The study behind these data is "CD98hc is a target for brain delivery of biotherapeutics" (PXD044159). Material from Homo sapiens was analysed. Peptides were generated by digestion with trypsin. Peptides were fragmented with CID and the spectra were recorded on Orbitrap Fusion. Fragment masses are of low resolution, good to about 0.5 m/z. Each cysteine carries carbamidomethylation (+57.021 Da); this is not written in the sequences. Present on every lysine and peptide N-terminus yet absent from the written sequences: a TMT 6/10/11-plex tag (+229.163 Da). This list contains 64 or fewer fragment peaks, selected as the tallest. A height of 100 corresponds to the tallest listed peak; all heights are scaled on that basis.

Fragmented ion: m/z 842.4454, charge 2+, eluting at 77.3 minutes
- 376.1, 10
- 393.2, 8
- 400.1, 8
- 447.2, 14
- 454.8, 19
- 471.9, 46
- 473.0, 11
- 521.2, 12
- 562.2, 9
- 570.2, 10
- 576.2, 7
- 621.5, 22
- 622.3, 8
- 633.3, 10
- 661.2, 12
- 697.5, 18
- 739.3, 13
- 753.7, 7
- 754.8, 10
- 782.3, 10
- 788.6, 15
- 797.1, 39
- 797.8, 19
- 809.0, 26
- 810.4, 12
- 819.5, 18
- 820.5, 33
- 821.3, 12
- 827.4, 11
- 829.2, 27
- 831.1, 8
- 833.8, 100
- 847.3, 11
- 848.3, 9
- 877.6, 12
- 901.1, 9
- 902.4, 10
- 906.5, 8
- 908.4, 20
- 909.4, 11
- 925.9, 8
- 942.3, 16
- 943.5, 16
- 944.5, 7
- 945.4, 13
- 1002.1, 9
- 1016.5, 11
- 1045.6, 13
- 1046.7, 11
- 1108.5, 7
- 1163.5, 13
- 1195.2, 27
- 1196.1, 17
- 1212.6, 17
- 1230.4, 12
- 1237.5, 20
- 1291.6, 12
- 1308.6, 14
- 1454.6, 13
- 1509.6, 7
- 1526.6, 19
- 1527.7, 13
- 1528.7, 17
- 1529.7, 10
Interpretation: YQFNYYEAK, confident
Elemental formula: C75[13C]8H116N14[15N]2O21 | Calculated monoisotopic mass: 1682.8710 Da | Precursor error: +3.1 ppm | Share of listed intensity explained: 28% | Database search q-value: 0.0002 | Source protein: Hyaluronan and proteoglycan link protein 2 (HAPLN2, Q9GZV7) | Organism: Homo sapiens
Marked peaks:
y1 376.1
b1 393.2
y2 447.2
b2 521.2
y3 576.2
y4 739.3
b4 782.3
parent-18^2 833.8
y5 902.4
b5 945.4
y6 1016.5
b6 1108.5
y7 1163.5
b7 1237.5
y8 1291.6
b8 1308.6